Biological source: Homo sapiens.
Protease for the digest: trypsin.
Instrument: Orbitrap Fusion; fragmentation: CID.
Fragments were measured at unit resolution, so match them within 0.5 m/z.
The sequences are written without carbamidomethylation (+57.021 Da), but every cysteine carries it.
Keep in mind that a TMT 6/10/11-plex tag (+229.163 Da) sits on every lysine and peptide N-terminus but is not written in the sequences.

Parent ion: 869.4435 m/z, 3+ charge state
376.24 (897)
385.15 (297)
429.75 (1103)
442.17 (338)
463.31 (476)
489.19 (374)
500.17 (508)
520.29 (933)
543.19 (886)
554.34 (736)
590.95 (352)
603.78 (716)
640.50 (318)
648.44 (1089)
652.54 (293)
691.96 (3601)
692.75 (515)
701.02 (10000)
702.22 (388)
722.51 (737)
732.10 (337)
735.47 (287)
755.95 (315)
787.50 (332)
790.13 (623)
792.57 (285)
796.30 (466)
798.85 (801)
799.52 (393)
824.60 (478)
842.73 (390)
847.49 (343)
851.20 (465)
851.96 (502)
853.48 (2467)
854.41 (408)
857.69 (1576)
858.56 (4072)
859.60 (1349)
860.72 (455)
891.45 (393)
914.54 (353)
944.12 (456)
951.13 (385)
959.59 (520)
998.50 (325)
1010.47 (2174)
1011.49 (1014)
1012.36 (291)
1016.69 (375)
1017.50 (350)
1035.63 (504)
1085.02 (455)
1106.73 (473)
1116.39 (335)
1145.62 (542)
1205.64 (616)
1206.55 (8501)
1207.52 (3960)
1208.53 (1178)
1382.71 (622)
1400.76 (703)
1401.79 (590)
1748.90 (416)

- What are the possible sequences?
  {"AAECSDFPVPSAEGTPIQGSK": 0.99}

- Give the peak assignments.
  y1 (376.24), y2 (463.31), y3 (520.29), y4 (648.44), y6 (858.56), y6^2 (429.75), y7 (959.59), y8 (1016.69), y9 (1145.62), y12 (1400.76), y12^2 (701.02), y14^2 (798.85), b7 (1010.47), b9 (1206.55), b14^2 (824.60), b15 (1748.90), y8-H2O (998.50), y12-H2O (1382.71), y12-H2O^2 (691.96), b12-H2O^2 (722.51), b16-H2O^2 (914.54), y6 isotope (859.60), b7 isotope (1011.49), b9 isotope (1207.52), y12 isotope (1401.79)

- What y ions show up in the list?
  y1, y2, y3, y4, y6, y7, y8, y9, y12 and y14.

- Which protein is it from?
  Isoform 2 of Dystonin (DST, Q03001-8), residues 5031 to 5051.

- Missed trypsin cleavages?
  The peptide contains none.

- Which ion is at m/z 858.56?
  m/z 858.56: y6, the last 6 residues (PIQGSK), charge 1+.